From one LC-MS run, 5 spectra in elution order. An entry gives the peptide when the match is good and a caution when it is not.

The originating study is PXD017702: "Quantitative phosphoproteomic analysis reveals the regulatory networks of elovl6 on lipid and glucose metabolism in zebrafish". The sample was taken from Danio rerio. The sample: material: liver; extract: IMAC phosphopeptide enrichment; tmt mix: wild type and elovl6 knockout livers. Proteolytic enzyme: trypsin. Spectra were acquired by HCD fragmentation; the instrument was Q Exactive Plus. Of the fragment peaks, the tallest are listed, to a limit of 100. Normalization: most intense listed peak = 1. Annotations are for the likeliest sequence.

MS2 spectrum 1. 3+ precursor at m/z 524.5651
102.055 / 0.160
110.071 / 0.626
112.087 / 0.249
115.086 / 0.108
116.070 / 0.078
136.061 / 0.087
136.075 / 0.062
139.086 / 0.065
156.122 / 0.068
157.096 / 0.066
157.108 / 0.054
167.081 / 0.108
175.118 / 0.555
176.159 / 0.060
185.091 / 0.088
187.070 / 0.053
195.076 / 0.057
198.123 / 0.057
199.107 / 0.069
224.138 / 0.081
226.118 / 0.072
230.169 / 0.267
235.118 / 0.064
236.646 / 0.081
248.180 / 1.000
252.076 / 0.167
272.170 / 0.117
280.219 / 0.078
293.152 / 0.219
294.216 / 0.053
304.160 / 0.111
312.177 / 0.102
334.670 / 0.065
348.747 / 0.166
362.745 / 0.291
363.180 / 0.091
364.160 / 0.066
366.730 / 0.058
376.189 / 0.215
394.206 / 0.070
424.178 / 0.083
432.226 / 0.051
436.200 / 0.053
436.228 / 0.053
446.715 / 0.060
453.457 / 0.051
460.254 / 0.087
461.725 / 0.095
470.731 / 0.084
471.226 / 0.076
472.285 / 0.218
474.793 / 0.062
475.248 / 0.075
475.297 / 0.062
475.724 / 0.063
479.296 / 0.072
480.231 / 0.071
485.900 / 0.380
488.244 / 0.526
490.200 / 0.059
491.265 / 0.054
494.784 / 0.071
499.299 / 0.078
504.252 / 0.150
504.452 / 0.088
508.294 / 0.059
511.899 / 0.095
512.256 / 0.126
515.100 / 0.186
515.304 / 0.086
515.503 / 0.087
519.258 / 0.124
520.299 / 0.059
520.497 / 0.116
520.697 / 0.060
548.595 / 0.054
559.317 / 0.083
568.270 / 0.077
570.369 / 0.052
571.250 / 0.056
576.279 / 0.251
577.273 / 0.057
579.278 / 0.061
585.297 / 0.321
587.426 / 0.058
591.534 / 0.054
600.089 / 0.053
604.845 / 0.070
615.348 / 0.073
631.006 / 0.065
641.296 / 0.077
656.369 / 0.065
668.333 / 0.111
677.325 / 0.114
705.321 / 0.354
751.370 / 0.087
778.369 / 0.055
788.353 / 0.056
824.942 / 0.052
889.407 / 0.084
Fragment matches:
175.118,y1 +R
304.160,y2 +E
488.244,y4 +PS
585.297,y5 +P
293.152,y5(2+)
432.226,b2 +[+229.1629]-DS
519.258,b3 +S
576.279,b4 +G
705.321,b5 +E
157.108,y1-H2O
568.270,y5-NH3
668.333,y6-H3PO4
334.670,y6-H3PO4(2+)
788.353,b6-H2O
889.407,b7-H3PO4
491.265,a3
677.325,a5
102.055,imm(E)
112.087,imm(R-NH3)
230.169,intact tag
Best match: [+229.1629]-DSSGETT[+79.9663]PPSER - 95%

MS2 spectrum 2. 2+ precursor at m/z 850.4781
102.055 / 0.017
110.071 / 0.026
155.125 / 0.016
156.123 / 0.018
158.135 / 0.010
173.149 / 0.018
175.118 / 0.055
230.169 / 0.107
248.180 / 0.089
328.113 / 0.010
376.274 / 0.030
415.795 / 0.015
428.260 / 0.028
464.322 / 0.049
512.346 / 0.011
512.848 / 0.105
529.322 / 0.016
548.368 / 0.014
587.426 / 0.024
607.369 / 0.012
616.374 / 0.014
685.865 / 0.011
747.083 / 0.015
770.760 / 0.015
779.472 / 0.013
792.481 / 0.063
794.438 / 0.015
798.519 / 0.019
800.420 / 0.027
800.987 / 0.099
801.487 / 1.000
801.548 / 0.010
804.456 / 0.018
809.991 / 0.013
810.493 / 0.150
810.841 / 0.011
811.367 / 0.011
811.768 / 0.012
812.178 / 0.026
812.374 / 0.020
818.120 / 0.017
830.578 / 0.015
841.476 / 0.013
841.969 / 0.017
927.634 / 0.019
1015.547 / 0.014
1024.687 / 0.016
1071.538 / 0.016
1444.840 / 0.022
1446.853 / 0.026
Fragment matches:
175.118,y1 +R
616.374,y5
804.456,y7 +ST
587.426,b1 +[+229.1629]-K[+229.1629]
1015.547,y10-H3PO4
798.519,b4-H3PO4
607.369,b8-H3PO4(2+)
801.487,p-H3PO4(2+)
841.476,p-H2O(2+)
841.969,p-NH3(2+)
230.169,intact tag
Best match: [+229.1629]-K[+229.1629]AAS[+79.9663]STNLLTR - 98%

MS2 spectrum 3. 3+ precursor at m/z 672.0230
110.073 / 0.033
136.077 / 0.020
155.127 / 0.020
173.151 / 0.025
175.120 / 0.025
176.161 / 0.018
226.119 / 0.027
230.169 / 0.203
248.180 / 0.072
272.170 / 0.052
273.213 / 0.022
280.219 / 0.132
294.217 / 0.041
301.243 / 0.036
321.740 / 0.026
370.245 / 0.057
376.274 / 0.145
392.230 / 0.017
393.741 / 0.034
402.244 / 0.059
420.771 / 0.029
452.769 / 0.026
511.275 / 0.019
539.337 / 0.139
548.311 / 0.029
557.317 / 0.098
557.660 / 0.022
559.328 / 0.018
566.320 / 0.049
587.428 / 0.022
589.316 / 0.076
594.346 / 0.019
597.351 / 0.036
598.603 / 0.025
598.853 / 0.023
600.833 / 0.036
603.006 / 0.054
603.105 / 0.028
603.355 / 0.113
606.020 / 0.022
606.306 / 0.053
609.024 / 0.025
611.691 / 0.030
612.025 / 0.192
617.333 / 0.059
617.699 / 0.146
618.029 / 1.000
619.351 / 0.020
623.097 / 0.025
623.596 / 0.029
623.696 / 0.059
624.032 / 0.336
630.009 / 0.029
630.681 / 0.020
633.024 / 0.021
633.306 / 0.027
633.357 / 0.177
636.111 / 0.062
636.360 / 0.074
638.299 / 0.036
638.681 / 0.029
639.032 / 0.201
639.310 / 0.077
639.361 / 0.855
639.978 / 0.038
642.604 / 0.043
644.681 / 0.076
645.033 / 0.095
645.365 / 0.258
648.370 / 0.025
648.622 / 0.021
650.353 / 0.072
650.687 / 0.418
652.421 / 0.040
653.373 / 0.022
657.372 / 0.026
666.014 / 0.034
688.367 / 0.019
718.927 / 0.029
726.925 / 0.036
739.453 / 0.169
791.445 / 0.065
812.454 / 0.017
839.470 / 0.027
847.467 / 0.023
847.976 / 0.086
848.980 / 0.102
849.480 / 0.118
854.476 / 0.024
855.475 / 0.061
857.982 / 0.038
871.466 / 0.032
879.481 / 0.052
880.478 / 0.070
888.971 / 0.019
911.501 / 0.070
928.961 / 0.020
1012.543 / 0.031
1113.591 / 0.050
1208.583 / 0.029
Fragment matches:
376.274,y1 +K[+229.1629]
539.337,y2 +Y
652.421,y3 +L
739.453,y4 +S
854.476,y5 +D
911.501,y6 +G
1012.543,y7 +T
1113.591,y8 +T
587.428,b1 +[+229.1629]-K[+229.1629]
294.217,b1(2+)
638.299,b7(2+)
402.244,b3-H3PO4(2+)
452.769,b4-H3PO4(2+)
589.316,b7-H3PO4(2+)
639.361,p-H3PO4(3+)
650.687,p-CH4SO(3+)
666.014,p-H2O(3+)
136.077,imm(Y)
230.169,intact tag
Best match: [+229.1629]-K[+229.1629]M[+15.9949]S[+79.9663]TTGDSLYK[+229.1629] - 99%

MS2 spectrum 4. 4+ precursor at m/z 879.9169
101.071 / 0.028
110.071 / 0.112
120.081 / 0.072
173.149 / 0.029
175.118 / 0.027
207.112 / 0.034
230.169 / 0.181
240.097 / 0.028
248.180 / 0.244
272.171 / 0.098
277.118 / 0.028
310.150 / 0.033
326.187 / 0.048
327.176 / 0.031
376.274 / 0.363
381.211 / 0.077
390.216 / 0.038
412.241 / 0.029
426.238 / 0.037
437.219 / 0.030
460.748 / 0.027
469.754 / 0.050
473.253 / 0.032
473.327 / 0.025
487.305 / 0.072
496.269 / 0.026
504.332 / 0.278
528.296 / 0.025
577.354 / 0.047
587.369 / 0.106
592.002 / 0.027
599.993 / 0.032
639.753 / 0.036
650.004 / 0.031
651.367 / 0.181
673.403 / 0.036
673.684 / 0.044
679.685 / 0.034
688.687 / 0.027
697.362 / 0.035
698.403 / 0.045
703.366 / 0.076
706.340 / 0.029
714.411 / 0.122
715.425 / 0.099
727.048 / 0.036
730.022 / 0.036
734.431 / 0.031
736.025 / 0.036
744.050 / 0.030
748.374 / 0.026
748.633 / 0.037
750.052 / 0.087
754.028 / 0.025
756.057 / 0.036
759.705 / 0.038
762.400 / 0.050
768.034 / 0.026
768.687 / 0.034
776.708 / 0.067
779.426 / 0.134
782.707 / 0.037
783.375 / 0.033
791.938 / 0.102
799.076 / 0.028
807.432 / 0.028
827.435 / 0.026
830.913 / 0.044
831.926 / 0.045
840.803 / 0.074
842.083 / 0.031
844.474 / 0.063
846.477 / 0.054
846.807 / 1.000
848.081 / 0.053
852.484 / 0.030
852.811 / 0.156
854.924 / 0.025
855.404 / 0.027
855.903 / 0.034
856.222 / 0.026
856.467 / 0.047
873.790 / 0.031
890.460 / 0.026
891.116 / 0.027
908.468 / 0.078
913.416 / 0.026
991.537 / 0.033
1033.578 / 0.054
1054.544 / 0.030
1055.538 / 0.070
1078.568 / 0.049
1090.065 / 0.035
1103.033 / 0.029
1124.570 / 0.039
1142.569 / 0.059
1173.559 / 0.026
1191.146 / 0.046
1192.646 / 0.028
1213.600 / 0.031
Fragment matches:
376.274,y1 +K[+229.1629]
504.332,y2 +Q
651.367,y3 +M[+15.9949]
326.187,y3(2+)
779.426,y4 +Q
390.216,y4(2+)
908.468,y5 +E
1055.538,y6 +F
1142.569,y7 +S
1213.600,y8 +A
577.354,b3 +[+229.1629]-YLA
714.411,b4 +H
426.238,b5(2+) +H
469.754,b6(2+) +S
734.431,b9(2+) +ATK[+229.1629]
791.938,b10(2+) +D
528.296,b10(3+)
768.687,b17(3+)
913.416,b21(3+)
487.305,y2-NH3
587.369,y3-CH4SO
715.425,y4-CH4SO
762.400,y4-NH3
844.474,y5-CH4SO
890.460,y5-H2O
991.537,y6-CH4SO
1078.568,y7-CH4SO
460.748,b6-H2O(2+)
496.269,b7-H2O(2+)
101.071,imm(Q)
110.071,imm(H)
120.081,imm(F)
230.169,intact tag
Best match: [+229.1629]-YLAHHSATK[+229.1629]DTSS[+79.9663]GS[+79.9663]AAASFEQM[+15.9949]QK[+229.1629] - 20%; [+229.1629]-YLAHHSATK[+229.1629]DTS[+79.9663]SGS[+79.9663]AAASFEQM[+15.9949]QK[+229.1629] - 20%; [+229.1629]-YLAHHSATK[+229.1629]DTS[+79.9663]S[+79.9663]GSAAASFEQM[+15.9949]QK[+229.1629] - 20%; [+229.1629]-YLAHHSATK[+229.1629]DT[+79.9663]SSGS[+79.9663]AAASFEQM[+15.9949]QK[+229.1629] - 5%

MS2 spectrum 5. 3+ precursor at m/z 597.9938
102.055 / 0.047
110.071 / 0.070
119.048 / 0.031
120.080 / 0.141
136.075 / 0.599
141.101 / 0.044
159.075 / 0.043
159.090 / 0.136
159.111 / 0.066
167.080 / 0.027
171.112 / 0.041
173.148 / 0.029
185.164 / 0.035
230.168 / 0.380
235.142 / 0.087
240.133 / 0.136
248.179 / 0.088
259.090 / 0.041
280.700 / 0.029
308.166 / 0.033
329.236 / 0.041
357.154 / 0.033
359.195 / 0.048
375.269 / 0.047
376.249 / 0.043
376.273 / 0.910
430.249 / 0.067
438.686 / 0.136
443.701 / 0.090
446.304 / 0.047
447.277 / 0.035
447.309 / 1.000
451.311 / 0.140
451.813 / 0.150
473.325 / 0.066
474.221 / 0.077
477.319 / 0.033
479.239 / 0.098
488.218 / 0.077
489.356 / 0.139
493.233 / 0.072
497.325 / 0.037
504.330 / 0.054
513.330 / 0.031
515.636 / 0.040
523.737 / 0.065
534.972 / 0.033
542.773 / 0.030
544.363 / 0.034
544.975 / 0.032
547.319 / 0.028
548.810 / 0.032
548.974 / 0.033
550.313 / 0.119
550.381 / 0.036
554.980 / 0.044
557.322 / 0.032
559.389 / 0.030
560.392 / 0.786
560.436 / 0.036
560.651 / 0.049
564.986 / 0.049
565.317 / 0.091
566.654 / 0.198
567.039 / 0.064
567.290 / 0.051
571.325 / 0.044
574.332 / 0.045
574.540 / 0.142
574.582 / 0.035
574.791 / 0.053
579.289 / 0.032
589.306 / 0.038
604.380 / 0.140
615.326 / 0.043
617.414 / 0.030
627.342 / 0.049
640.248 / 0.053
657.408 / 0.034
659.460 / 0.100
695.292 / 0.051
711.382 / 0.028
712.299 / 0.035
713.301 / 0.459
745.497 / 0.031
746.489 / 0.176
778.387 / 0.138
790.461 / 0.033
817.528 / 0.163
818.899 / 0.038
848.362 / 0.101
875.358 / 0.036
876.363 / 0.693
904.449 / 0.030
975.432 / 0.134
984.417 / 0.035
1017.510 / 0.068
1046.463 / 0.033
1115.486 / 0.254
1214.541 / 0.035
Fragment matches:
376.273,y1 +K[+229.1629]
447.309,y2 +A
560.392,y3 +I
280.700,y3(2+)
659.460,y4 +V
746.489,y5 +S
817.528,y6 +A
713.301,b4
876.363,b5 +Y
975.432,b6 +V
1046.463,b7 +A
615.326,b4-H3PO4
695.292,b4-H2O
778.387,b5-H3PO4
1115.486,b8-H2O
848.362,a5
159.075,int. AS
171.112,int. VA
136.075,imm(Y)
230.168,intact tag
Best match: [+229.1629]-TS[+79.9663]SQYVASVIAK[+229.1629] - 75%; [+229.1629]-TSS[+79.9663]QYVASVIAK[+229.1629] - 15%; [+229.1629]-T[+79.9663]SSQYVASVIAK[+229.1629] - 10%